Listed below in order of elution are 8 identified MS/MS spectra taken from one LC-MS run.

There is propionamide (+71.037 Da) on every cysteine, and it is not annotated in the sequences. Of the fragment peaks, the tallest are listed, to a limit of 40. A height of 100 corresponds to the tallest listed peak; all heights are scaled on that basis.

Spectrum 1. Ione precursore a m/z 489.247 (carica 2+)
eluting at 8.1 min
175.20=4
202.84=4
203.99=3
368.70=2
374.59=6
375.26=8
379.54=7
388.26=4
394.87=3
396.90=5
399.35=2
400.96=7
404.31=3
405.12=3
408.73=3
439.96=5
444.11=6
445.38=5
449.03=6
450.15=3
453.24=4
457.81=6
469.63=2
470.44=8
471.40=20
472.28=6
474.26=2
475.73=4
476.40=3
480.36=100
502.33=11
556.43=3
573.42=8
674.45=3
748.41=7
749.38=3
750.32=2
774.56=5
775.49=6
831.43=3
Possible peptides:
* SDTTAGGIAGK	99%
Elemental formula: C39H68N12O17
Calculated mass: 976.4825 Da
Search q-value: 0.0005
Protein match: GLUG domain-containing protein (CPZ25_003230, A0A4P9C4W1)
Labelled peaks:
175.20=4 <a2>
202.84=4 <n/a>
203.99=3 <n/a>
368.70=2 <n/a>
374.59=6 <n/a>
375.26=8 <n/a>
379.54=7 <n/a>
388.26=4 <n/a>
394.87=3 <n/a>
396.90=5 <n/a>
399.35=2 <n/a>
400.96=7 <n/a>
404.31=3 <n/a>
405.12=3 <n/a>
408.73=3 <n/a>
439.96=5 <n/a>
444.11=6 <n/a>
445.38=5 <y5>
449.03=6 <n/a>
450.15=3 <n/a>
453.24=4 <n/a>
457.81=6 <n/a>
469.63=2 <n/a>
470.44=8 <n/a>
471.40=20 <n/a>
472.28=6 <n/a>
474.26=2 <n/a>
475.73=4 <n/a>
476.40=3 <b5>
480.36=100 <precursor-H2O(2+)>
502.33=11 <y6>
556.43=3 <y7-NH3>
573.42=8 <y7>
674.45=3 <y8>
748.41=7 <n/a>
749.38=3 <n/a>
750.32=2 <n/a>
774.56=5 <b9>
775.49=6 <y9>
831.43=3 <b10>

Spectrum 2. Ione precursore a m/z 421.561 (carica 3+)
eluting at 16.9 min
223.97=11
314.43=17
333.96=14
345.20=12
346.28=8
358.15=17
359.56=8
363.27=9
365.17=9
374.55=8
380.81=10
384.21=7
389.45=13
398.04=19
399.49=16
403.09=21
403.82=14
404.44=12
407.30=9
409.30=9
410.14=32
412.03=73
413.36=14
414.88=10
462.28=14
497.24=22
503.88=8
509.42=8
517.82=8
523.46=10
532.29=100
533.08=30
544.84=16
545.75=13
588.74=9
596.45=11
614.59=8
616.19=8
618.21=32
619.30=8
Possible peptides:
* AQGSDKGIYPVK	95%
Elemental formula: C56H91N15O18
Calculated mass: 1261.6667 Da
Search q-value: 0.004
Protein match: Iron-sulfur cluster carrier protein (CPZ25_002205, A0A4P9C4F2)
Labelled peaks:
223.97=11 <n/a>
314.43=17 <n/a>
333.96=14 <n/a>
345.20=12 <n/a>
346.28=8 <n/a>
358.15=17 <n/a>
359.56=8 <n/a>
363.27=9 <n/a>
365.17=9 <n/a>
374.55=8 <n/a>
380.81=10 <n/a>
384.21=7 <n/a>
389.45=13 <n/a>
398.04=19 <n/a>
399.49=16 <n/a>
403.09=21 <y7(2+)>
403.82=14 <n/a>
404.44=12 <n/a>
407.30=9 <n/a>
409.30=9 <n/a>
410.14=32 <n/a>
412.03=73 <n/a>
413.36=14 <n/a>
414.88=10 <n/a>
462.28=14 <n/a>
497.24=22 <n/a>
503.88=8 <y9(2+)>
509.42=8 <b10(2+)>
517.82=8 <n/a>
523.46=10 <n/a>
532.29=100 <y10(2+)>
533.08=30 <n/a>
544.84=16 <n/a>
545.75=13 <n/a>
588.74=9 <n/a>
596.45=11 <y11(2+)>
614.59=8 <n/a>
616.19=8 <n/a>
618.21=32 <n/a>
619.30=8 <n/a>

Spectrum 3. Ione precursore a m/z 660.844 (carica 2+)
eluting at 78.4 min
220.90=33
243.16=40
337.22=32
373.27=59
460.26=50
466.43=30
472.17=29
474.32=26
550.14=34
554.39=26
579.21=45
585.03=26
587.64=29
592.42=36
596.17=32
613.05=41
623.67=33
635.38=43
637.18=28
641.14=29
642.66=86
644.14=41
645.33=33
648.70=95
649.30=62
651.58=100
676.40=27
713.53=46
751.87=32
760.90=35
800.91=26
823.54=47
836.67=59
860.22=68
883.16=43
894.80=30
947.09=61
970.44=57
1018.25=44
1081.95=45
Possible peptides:
* IEELQEIYGAR	99%
Elemental formula: C58H93N15O20
Calculated mass: 1319.6721 Da
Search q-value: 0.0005
Protein match: Probable nicotinate-nucleotide adenylyltransferase (nadD, A0A4P9C452)
Labelled peaks:
220.90=33 <n/a>
243.16=40 <b2>
337.22=32 <n/a>
373.27=59 <n/a>
460.26=50 <n/a>
466.43=30 <y8-H2O(2+) or y4>
472.17=29 <n/a>
474.32=26 <n/a>
550.14=34 <n/a>
554.39=26 <n/a>
579.21=45 <y5>
585.03=26 <n/a>
587.64=29 <n/a>
592.42=36 <n/a>
596.17=32 <n/a>
613.05=41 <b5>
623.67=33 <n/a>
635.38=43 <n/a>
637.18=28 <n/a>
641.14=29 <n/a>
642.66=86 <n/a>
644.14=41 <n/a>
645.33=33 <n/a>
648.70=95 <n/a>
649.30=62 <n/a>
651.58=100 <precursor-H2O(2+)>
676.40=27 <n/a>
713.53=46 <n/a>
751.87=32 <n/a>
760.90=35 <n/a>
800.91=26 <n/a>
823.54=47 <n/a>
836.67=59 <n/a>
860.22=68 <n/a>
883.16=43 <n/a>
894.80=30 <n/a>
947.09=61 <n/a>
970.44=57 <n/a>
1018.25=44 <b8>
1081.95=45 <n/a>

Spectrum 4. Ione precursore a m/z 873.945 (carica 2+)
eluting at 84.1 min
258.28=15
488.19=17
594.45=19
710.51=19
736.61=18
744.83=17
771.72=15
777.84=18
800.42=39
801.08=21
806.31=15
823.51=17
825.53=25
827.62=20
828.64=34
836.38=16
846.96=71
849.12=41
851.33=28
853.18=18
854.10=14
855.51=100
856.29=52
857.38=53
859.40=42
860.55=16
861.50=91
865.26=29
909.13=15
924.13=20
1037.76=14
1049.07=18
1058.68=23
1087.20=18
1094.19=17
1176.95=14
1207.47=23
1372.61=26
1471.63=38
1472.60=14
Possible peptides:
* TSHITAVLKEYEVQE	90%
Elemental formula: C77H123N19O27
Calculated mass: 1745.8836 Da
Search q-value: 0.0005
Protein match: Large ribosomal subunit protein uL22 (rplV, A0A4P9C8J4)
Labelled peaks:
258.28=15 <n/a>
488.19=17 <n/a>
594.45=19 <n/a>
710.51=19 <n/a>
736.61=18 <n/a>
744.83=17 <n/a>
771.72=15 <n/a>
777.84=18 <n/a>
800.42=39 <b14(2+)>
801.08=21 <n/a>
806.31=15 <n/a>
823.51=17 <y14(2+) or b8>
825.53=25 <n/a>
827.62=20 <n/a>
828.64=34 <n/a>
836.38=16 <n/a>
846.96=71 <n/a>
849.12=41 <n/a>
851.33=28 <n/a>
853.18=18 <n/a>
854.10=14 <n/a>
855.51=100 <n/a>
856.29=52 <n/a>
857.38=53 <n/a>
859.40=42 <n/a>
860.55=16 <n/a>
861.50=91 <n/a>
865.26=29 <n/a>
909.13=15 <n/a>
924.13=20 <n/a>
1037.76=14 <n/a>
1049.07=18 <n/a>
1058.68=23 <n/a>
1087.20=18 <n/a>
1094.19=17 <n/a>
1176.95=14 <n/a>
1207.47=23 <y10>
1372.61=26 <b12>
1471.63=38 <b13>
1472.60=14 <b13 M+1>

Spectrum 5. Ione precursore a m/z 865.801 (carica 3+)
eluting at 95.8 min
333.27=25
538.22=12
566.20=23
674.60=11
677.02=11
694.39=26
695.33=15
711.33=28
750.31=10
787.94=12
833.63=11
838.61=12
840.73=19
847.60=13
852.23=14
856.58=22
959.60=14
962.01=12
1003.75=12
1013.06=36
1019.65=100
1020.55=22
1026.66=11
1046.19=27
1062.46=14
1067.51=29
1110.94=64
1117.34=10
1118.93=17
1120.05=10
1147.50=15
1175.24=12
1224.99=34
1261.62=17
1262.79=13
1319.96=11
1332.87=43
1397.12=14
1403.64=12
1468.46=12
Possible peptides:
* TASVIVPEANPGKITAEELNVSEVK	90%
Elemental formula: C113H191N29O40
Calculated mass: 2594.3803 Da
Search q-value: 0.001
Protein match: MurNAc-LAA domain-containing protein (CPZ25_009740, A0A4P9C869)
Labelled peaks:
333.27=25 <n/a>
538.22=12 <n/a>
566.20=23 <n/a>
674.60=11 <n/a>
677.02=11 <n/a>
694.39=26 <n/a>
695.33=15 <n/a>
711.33=28 <n/a>
750.31=10 <n/a>
787.94=12 <n/a>
833.63=11 <n/a>
838.61=12 <n/a>
840.73=19 <n/a>
847.60=13 <n/a>
852.23=14 <n/a>
856.58=22 <n/a>
959.60=14 <n/a>
962.01=12 <n/a>
1003.75=12 <n/a>
1013.06=36 <y19(2+)>
1019.65=100 <n/a>
1020.55=22 <n/a>
1026.66=11 <n/a>
1046.19=27 <n/a>
1062.46=14 <y20(2+) or b11-NH3>
1067.51=29 <b21(2+)>
1110.94=64 <b22(2+)>
1117.34=10 <y10>
1118.93=17 <y21(2+)>
1120.05=10 <n/a>
1147.50=15 <n/a>
1175.24=12 <n/a>
1224.99=34 <b24(2+)>
1261.62=17 <n/a>
1262.79=13 <n/a>
1319.96=11 <n/a>
1332.87=43 <n/a>
1397.12=14 <n/a>
1403.64=12 <n/a>
1468.46=12 <n/a>

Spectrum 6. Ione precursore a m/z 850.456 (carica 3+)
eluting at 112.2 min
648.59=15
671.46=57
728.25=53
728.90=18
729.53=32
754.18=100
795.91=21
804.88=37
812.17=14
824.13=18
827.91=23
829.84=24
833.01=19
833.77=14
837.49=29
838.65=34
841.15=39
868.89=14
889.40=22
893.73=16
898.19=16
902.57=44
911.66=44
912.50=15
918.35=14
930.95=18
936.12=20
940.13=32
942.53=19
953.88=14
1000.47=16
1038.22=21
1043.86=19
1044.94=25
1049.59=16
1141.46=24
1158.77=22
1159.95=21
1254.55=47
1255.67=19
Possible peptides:
* DEETGLKAIIAIHDTTLGPALGGTR	90%
Elemental formula: C110H185N31O38
Calculated mass: 2548.3497 Da
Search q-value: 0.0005
Protein match: Glu/Leu/Phe/Val dehydrogenase (CPZ25_019405, A0A4P9CF56)
Labelled peaks:
648.59=15 <y13(2+)>
671.46=57 <y7>
728.25=53 <y8>
728.90=18 <n/a>
729.53=32 <n/a>
754.18=100 <b14(2+)>
795.91=21 <n/a>
804.88=37 <b15(2+)>
812.17=14 <y24(3+)>
824.13=18 <n/a>
827.91=23 <n/a>
829.84=24 <n/a>
833.01=19 <n/a>
833.77=14 <n/a>
837.49=29 <n/a>
838.65=34 <n/a>
841.15=39 <y9>
868.89=14 <n/a>
889.40=22 <y18(2+)>
893.73=16 <n/a>
898.19=16 <n/a>
902.57=44 <b17-H2O(2+)>
911.66=44 <b17(2+)>
912.50=15 <n/a>
918.35=14 <n/a>
930.95=18 <b18-H2O(2+)>
936.12=20 <n/a>
940.13=32 <b18(2+)>
942.53=19 <y10>
953.88=14 <n/a>
1000.47=16 <n/a>
1038.22=21 <y21(2+)>
1043.86=19 <n/a>
1044.94=25 <n/a>
1049.59=16 <n/a>
1141.46=24 <b11>
1158.77=22 <n/a>
1159.95=21 <n/a>
1254.55=47 <b12>
1255.67=19 <b12 M+1>

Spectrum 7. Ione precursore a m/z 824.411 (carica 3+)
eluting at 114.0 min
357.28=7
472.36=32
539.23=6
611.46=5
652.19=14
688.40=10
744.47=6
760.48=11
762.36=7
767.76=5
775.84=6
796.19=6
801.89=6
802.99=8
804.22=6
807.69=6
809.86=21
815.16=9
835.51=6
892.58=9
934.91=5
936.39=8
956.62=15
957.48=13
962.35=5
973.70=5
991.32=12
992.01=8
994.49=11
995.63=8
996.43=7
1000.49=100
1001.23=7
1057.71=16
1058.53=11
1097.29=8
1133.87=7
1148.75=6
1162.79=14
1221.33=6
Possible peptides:
* LMTEGVKEWTGAAYVFESDPIK	90%
Elemental formula: C113H171N25O35S
Calculated mass: 2470.2090 Da
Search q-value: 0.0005
Protein match: Carbon monoxide dehydrogenase (cooS, A0A4P9CC47)
Labelled peaks:
357.28=7 <y3>
472.36=32 <y4>
539.23=6 <n/a>
611.46=5 <y11-H2O(2+)>
652.19=14 <b12(2+)>
688.40=10 <y6>
744.47=6 <n/a>
760.48=11 <b14-H2O(2+)>
762.36=7 <n/a>
767.76=5 <n/a>
775.84=6 <n/a>
796.19=6 <n/a>
801.89=6 <n/a>
802.99=8 <n/a>
804.22=6 <n/a>
807.69=6 <n/a>
809.86=21 <b15-H2O(2+)>
815.16=9 <n/a>
835.51=6 <y7>
892.58=9 <b16(2+)>
934.91=5 <n/a>
936.39=8 <n/a>
956.62=15 <n/a>
957.48=13 <n/a>
962.35=5 <n/a>
973.70=5 <n/a>
991.32=12 <n/a>
992.01=8 <n/a>
994.49=11 <n/a>
995.63=8 <n/a>
996.43=7 <n/a>
1000.49=100 <b18(2+)>
1001.23=7 <n/a>
1057.71=16 <n/a>
1058.53=11 <n/a>
1097.29=8 <n/a>
1133.87=7 <n/a>
1148.75=6 <n/a>
1162.79=14 <n/a>
1221.33=6 <n/a>

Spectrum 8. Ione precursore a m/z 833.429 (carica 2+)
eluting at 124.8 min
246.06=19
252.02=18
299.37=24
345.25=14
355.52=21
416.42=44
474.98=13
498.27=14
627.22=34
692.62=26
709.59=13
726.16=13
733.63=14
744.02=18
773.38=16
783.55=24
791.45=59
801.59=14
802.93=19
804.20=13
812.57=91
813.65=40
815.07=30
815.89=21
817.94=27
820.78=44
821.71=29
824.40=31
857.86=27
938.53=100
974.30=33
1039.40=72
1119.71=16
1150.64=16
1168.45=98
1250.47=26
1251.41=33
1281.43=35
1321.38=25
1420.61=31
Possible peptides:
* IGDVIETFVM(+15.99)EAVAR	99%
Elemental formula: C73H120N18O24S
Calculated mass: 1664.8444 Da
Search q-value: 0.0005
Protein match: Translation initiation factor IF-2 (infB, A0A2A5TGH2)
Labelled peaks:
246.06=19 <y2>
252.02=18 <n/a>
299.37=24 <n/a>
345.25=14 <y3>
355.52=21 <n/a>
416.42=44 <y4>
474.98=13 <n/a>
498.27=14 <b5>
627.22=34 <b6>
692.62=26 <n/a>
709.59=13 <n/a>
726.16=13 <n/a>
733.63=14 <n/a>
744.02=18 <n/a>
773.38=16 <y7-H2O>
783.55=24 <n/a>
791.45=59 <y7>
801.59=14 <n/a>
802.93=19 <n/a>
804.20=13 <n/a>
812.57=91 <n/a>
813.65=40 <n/a>
815.07=30 <n/a>
815.89=21 <n/a>
817.94=27 <n/a>
820.78=44 <n/a>
821.71=29 <n/a>
824.40=31 <precursor-H2O(2+)>
857.86=27 <n/a>
938.53=100 <y8>
974.30=33 <b9>
1039.40=72 <y9>
1119.71=16 <n/a>
1150.64=16 <n/a>
1168.45=98 <y10>
1250.47=26 <b11>
1251.41=33 <n/a>
1281.43=35 <y11>
1321.38=25 <b12>
1420.61=31 <b13>

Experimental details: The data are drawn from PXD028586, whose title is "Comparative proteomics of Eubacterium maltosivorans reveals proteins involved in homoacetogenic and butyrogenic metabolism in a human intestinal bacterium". Organism of origin: Eubacterium maltosivorans. The digest was prepared with trypsin. Mass spectrometer LTQ Orbitrap, fragmentation CID. Fragment masses are of low resolution, good to about 0.5 m/z.